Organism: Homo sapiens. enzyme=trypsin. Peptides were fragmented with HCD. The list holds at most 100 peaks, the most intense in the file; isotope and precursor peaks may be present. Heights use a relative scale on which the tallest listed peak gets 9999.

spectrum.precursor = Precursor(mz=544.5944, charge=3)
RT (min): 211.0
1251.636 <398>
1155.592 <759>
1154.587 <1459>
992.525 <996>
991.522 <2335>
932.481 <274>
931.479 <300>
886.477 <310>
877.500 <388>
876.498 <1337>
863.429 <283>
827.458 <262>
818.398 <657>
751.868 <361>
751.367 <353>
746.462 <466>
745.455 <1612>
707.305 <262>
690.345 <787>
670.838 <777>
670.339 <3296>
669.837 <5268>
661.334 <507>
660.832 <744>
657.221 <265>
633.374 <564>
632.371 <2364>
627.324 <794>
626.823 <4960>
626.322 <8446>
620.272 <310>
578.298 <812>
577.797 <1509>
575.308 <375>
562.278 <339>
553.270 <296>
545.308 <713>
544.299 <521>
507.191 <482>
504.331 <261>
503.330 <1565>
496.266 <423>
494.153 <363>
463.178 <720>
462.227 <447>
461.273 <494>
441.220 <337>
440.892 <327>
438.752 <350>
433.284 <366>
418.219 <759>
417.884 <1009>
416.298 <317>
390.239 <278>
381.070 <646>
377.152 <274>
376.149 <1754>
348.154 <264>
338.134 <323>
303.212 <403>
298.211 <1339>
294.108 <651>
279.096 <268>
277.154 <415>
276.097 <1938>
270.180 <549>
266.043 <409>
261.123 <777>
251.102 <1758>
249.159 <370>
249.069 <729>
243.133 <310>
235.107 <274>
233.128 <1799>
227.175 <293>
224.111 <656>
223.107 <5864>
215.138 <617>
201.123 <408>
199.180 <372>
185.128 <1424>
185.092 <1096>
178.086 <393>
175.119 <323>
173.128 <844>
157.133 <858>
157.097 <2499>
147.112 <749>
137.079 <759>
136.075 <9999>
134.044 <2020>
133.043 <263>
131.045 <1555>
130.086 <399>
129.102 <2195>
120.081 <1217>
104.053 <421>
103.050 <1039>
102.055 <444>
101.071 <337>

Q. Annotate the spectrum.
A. 102.055 [immonium E] | 103.050 [a1] | 129.102 [y1-H2O] | 130.086 [y1-NH3] | 131.045 [b1] | 136.075 [immonium Y] | 137.079 [immonium Y M+1] | 147.112 [y1] | 157.097 [internal SP-CO] | 173.128 [internal SI-CO] | 185.092 [internal SP] | 201.123 [internal SI] | 215.138 [internal LE-CO] | 223.107 [internal YS-CO] | 224.111 [internal YS-CO M+1] | 233.128 [internal PY-CO] | 243.133 [internal LE] | 251.102 [internal YS] | 261.123 [internal PY] | 276.097 [b2-H2O] | 279.096 [internal YD] | 294.108 [b2] | 303.212 [y2] | 348.154 [internal YSP] | 376.149 [internal PYD] | 377.152 [internal PYD M+1] | 416.298 [y3] | 417.884 [y10+++] | 418.219 [y10+++ M+1] | 438.752 [y7++] | 463.178 [internal SPYD] | 496.266 [y8++] | 503.330 [y4] | 504.331 [y4 M+1] | 507.191 [internal PYDM] | 577.797 [y9++] | 578.298 [y9++ M+1] | 620.272 [internal PYDML] | 626.322 [y10++] | 626.823 [y10++ M+1] | 627.324 [y10++ M+2] | 632.371 [y5] | 633.374 [y5 M+1] | 660.832 [y11-H2O++] | 661.334 [y11-H2O++ M+1] | 669.837 [y11++] | 670.339 [y11++ M+1] | 670.838 [y11++ M+2] | 745.455 [y6] | 746.462 [y6 M+1] | 751.367 [y12++] | 751.868 [y12++ M+1] | 876.498 [y7] | 877.500 [y7 M+1] | 991.522 [y8] | 992.525 [y8 M+1] | 1154.587 [y9] | 1155.592 [y9 M+1] | 1251.636 [y10]

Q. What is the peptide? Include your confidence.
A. (+43.01)-SYSPYDMLESIRK
Confidence: confident, 99%